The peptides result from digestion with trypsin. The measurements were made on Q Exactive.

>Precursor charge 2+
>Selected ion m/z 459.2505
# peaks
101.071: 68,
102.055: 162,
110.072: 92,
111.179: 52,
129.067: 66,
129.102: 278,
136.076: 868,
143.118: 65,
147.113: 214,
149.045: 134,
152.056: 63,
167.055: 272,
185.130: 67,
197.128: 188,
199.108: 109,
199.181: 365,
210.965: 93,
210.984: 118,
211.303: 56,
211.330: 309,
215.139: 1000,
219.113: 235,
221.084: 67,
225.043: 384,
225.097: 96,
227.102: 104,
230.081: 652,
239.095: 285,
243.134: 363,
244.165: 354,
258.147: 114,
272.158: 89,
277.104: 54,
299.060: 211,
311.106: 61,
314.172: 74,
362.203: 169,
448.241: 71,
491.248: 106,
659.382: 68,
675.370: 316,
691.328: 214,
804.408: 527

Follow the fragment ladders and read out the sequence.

The precursor ion (m/z 459.2505, charge 2+) has a neutral mass of 916.486 Da.

y series read C-terminus first; origin at water plus a proton (19.018):
y1 147.113: +128.095 = K
y3 362.203: +215.090 = possibly N + T, or Q + S (order not shown)
y4 491.248: +129.045 = E
y6 675.370: +184.122 = possibly A + L/I (order not shown)
y7 804.408: +129.038 = E
Delta mass, final y ion to intact peptide (MH+): 113.09 = L/I

For the b series, read from the N-terminus and start from a proton (1.007):
b2 243.134: +242.127 = possibly E + L/I, or K + N (order not shown)
b3 314.172: +71.038 = A

b 314.172 plus y 491.248 differs from the neutral mass plus two protons by 113.08 = L/I

These singly charged ions give only part of the sequence: LEALE[gap 215.090]K. Each L may be isoleucine.

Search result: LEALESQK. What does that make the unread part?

215.090 = SQ (calculated 215.091)
Calculated mass 916.487 Da; observed 916.486 Da.

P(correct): 99%
Peak labels: 101.071 immonium Q | 102.055 immonium E | 129.102 y1-H2O+ | 147.113 y1+ | 215.139 a2+ | 243.134 b2+ | 258.147 y2-NH3+ | 314.172 b3+ | 362.203 y3+ | 491.248 y4+ | 675.370 y6+ | 804.408 y7+